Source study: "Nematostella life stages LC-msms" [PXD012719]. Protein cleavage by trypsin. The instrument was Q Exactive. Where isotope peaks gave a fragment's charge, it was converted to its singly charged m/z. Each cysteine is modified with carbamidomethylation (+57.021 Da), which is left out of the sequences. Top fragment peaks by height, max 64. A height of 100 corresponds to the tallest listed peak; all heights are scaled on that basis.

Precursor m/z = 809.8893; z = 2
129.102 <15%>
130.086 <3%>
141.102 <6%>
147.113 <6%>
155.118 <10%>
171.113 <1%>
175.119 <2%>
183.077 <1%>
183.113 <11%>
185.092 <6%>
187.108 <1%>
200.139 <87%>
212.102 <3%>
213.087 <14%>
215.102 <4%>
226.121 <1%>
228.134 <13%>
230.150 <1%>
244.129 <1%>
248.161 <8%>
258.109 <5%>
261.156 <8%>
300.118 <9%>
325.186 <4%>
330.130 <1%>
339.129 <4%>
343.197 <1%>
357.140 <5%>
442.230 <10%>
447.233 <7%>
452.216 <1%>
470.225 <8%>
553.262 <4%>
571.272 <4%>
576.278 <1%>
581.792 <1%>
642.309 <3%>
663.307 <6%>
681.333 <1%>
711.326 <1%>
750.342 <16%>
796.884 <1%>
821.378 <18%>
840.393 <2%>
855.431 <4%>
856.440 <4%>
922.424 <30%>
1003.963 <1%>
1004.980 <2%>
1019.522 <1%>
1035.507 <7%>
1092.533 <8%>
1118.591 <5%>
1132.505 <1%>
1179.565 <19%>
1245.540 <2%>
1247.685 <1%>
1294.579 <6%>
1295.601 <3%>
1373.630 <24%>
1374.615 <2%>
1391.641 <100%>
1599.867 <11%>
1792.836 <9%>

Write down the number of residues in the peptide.
15 amino acid residues.

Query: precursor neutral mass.
Mass (neutral) 1617.764 Da, computed as (m/z − 1.00728) × 2.

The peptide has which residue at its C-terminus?
K = lysine.

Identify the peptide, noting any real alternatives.
NIPDSGLTASSEWNK
Estimated probability: 99%

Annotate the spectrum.
129.102 -> y1-H2O; 130.086 -> y1-NH3; 147.113 -> y1; 171.113 -> GL internal; 185.092 -> PD-CO internal; 200.139 -> a2; 213.087 -> PD internal; 228.134 -> b2; 244.129 -> y2-NH3; 261.156 -> y2; 300.118 -> PDS internal; 325.186 -> b3; 343.197 -> GLTA internal; 357.140 -> PDSG internal; 447.233 -> y3; 470.225 -> PDSGL internal; 571.272 -> PDSGLT internal; 576.278 -> y4; 663.307 -> y5; 750.342 -> y6; 821.378 -> y7; 922.424 -> y8; 1035.507 -> y9; 1092.533 -> y10; 1179.565 -> y11; 1294.579 -> y12; 1373.630 -> y13-H2O; 1374.615 -> y13-NH3; 1391.641 -> y13

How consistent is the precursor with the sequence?
Theoretical m/z 809.8890; mass error +0.4 ppm.

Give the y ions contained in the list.
y1, y2, y3, y4, y5, y6, y7, y8, y9, y10, y11, y12 and y13.

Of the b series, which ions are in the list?
b2 and b3.